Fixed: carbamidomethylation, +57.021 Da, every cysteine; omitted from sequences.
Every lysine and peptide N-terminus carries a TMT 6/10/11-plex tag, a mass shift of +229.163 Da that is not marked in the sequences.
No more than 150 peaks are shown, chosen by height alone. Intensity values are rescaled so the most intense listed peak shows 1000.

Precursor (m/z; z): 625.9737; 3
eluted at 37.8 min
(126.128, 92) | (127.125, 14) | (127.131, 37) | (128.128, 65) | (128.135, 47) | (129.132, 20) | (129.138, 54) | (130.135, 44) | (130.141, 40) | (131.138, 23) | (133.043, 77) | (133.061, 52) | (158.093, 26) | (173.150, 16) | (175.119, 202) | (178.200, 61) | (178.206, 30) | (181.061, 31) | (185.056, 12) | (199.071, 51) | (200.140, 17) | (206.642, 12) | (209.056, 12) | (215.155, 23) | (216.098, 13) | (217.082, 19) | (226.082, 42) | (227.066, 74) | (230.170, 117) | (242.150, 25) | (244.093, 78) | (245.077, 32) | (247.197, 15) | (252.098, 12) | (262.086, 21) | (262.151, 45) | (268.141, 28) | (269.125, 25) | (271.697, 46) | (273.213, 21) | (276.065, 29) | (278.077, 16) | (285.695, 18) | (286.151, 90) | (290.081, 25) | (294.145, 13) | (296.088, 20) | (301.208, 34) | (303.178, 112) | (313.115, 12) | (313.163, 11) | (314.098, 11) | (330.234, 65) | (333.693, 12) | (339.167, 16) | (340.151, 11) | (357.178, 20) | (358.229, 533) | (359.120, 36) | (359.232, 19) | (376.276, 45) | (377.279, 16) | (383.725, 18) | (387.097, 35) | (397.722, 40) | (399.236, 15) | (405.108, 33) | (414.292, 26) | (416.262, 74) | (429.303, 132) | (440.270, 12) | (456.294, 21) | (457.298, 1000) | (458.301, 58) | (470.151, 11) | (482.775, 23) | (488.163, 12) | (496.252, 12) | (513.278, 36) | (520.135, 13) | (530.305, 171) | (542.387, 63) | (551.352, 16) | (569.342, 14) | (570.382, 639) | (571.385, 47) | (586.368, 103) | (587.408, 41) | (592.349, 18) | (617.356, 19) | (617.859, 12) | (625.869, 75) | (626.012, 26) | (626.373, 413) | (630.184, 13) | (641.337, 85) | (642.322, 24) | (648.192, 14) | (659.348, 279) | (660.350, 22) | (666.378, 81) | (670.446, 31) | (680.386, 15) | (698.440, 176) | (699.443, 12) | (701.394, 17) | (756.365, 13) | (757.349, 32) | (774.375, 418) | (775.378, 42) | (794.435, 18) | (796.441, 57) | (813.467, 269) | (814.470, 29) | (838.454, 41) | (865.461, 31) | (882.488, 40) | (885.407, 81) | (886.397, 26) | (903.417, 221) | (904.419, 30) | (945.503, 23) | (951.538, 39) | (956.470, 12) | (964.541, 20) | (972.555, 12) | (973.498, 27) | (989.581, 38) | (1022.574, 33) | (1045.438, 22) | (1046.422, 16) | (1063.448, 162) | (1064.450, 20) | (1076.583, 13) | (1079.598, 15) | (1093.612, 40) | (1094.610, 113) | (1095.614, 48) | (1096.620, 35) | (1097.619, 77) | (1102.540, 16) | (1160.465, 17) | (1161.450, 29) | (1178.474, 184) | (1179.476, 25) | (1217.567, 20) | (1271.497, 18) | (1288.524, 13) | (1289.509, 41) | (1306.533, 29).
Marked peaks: 175.119 y1+ +R, 303.178 y2+ +Q, 416.262 y3+ +I, 530.305 y4+ +N, 659.348 y5+ +E, 774.375 y6+ +D, 903.417 y7+ +E, 1063.448 y8+ +C, 1178.474 y9+ +D, 1306.533 y10+ +Q, 358.229 b1+ +Q, 457.298 b2+ +V, 570.382 b3+ +I, 698.440 b4+ +Q, 813.467 b5+ +D, 973.498 b6+ +C, 1102.540 b7+ +E, 1217.567 b8+ +D, 158.093 y1-NH3+, 286.151 y2-NH3+, 399.236 y3-NH3+, 513.278 y4-NH3+, 641.337 y5-H2O+, 642.322 y5-NH3+, 756.365 y6-H2O+, 757.349 y6-NH3+, 885.407 y7-H2O+, 886.397 y7-NH3+, 1045.438 y8-H2O+, 1046.422 y8-NH3+, 1160.465 y9-H2O+, 1161.450 y9-NH3+, 1288.524 y10-H2O+, 1289.509 y10-NH3+, 440.270 b2-NH3+, 796.441 b5-NH3+, 956.470 b6-NH3+, 330.234 a1+, 429.303 a2+, 542.387 a3+, 670.446 a4+, 945.503 a6+, 216.098 internal-QD-CO, 217.082 internal-ED-CO, 227.066 internal-ED-H2O, 242.150 internal-IQ, 244.093 internal-QD, 245.077 internal-ED, 262.086 internal-CE-CO, 276.065 internal-DC, 290.081 internal-CE, 357.178 internal-IQD, 359.120 internal-DEN, 387.097 internal-DCE-H2O, 405.108 internal-DCE, 488.163 internal-EDEN, 520.135 internal-DCED, 133.043 imm(C(cam)), 230.170 whole tag, 126.128 reporter ion, 127.125 reporter ion, 127.131 reporter ion, 128.128 reporter ion, 128.135 reporter ion, 129.132 reporter ion, 129.138 reporter ion, 130.135 reporter ion, 130.141 reporter ion, 131.138 reporter ion, 359.232 b1+ M+1, 458.301 b2+ M+1, 571.385 b3+ M+1, 660.350 y5+ M+1, 699.443 b4+ M+1, 775.378 y6+ M+1, 814.470 b5+ M+1, 904.419 y7+ M+1, 1064.450 y8+ M+1, 1179.476 y9+ M+1
Candidate sequences: {"QVIQDCEDENIQR": "confident, 99%"}
Modifications: only the fixed ones; Mass error: -0.1 ppm; Intensity explained: 74%; Bonds covered: 12 of 12; Protein match: Integrin alpha-1 (Itga1, Q3V3R4); Position in protein: 292-304; Species: Mus musculus; Precursor neutral mass: 1874.899 Da
Further peaks fit a co-eluting peptide: ALHDQLGLR/2 at m/z 626.37, with 414.292 b2+, 551.352 b3+, 586.368 y5+, 666.378 b4+, 701.394 y6+, 794.435 b5+, 838.454 y7+, 951.538 y8+, 964.541 b7+

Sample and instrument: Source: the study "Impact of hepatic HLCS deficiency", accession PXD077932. Biological source: Mus musculus. Experimental condition: run type: fraction series; material: liver; genotype: Hlcs floxed; time: 24 h fasted; tmt mix: eGFP-injected control and iCre-injected Hlcs liver knockout; fraction: 3. Protease for the digest: trypsin. Spectra from Orbitrap Fusion Lumos, fragmentation method HCD.